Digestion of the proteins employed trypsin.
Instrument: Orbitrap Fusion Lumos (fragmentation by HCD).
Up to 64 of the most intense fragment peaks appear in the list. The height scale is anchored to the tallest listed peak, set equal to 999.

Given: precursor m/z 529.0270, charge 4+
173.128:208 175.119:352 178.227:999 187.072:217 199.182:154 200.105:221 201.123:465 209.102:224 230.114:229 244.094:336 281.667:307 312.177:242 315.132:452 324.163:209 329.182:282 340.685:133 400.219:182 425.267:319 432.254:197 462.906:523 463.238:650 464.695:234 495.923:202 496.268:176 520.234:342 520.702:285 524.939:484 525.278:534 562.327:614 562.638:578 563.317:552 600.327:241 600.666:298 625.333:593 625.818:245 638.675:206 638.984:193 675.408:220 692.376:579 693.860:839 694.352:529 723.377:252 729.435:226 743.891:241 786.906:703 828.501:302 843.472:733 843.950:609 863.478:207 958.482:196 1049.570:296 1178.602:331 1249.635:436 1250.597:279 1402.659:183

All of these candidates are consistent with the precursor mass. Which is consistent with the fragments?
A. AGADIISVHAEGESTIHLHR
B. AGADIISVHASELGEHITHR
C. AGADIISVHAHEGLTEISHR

A

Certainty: 0.99
Peak identities: [(175.119, "y1"), (187.072, "int. AD"), (200.105, "b3"), (201.123, "int. IS"), (244.094, "int. GAD"), (281.667, "y4^2"), (312.177, "y2"), (315.132, "b4"), (425.267, "y3"), (432.254, "y7^2"), (462.906, "y12^3"), (463.238, "y12^3 13C"), (495.923, "y13^3"), (524.939, "y14^3"), (525.278, "y9^2"), (562.327, "y4"), (562.638, "y15^3"), (600.327, "y16^3"), (600.666, "y16^3 13C"), (625.333, "y11^2"), (625.818, "b13^2"), (638.675, "y17^3"), (675.408, "y5"), (693.860, "y12^2"), (786.906, "y14^2"), (863.478, "y7"), (1049.570, "y9"), (1178.602, "y10"), (1249.635, "y11"), (1250.597, "b13")]